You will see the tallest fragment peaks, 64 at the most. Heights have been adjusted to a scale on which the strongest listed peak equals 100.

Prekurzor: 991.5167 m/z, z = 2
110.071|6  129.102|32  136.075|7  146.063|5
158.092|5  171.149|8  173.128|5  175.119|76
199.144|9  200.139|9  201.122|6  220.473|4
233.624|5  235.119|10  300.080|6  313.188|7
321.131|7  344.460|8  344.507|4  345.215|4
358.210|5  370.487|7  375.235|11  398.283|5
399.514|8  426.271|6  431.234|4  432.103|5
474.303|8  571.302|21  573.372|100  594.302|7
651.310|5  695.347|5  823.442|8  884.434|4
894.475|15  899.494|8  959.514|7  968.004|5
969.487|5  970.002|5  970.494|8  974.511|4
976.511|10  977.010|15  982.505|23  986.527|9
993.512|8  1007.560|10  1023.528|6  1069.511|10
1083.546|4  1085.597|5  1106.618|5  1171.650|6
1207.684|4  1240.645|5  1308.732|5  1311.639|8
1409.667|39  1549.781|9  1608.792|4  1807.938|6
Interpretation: unassigned
Precursor neutral mass: 1981.019 Da

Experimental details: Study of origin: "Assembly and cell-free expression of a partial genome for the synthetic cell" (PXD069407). Experimental condition: material: cell-free expression reaction (PURE system); time: 16 h at 37 °C; extract: tryptic digest. Digestion protease: trypsin. The mass spectrometer was Q Exactive.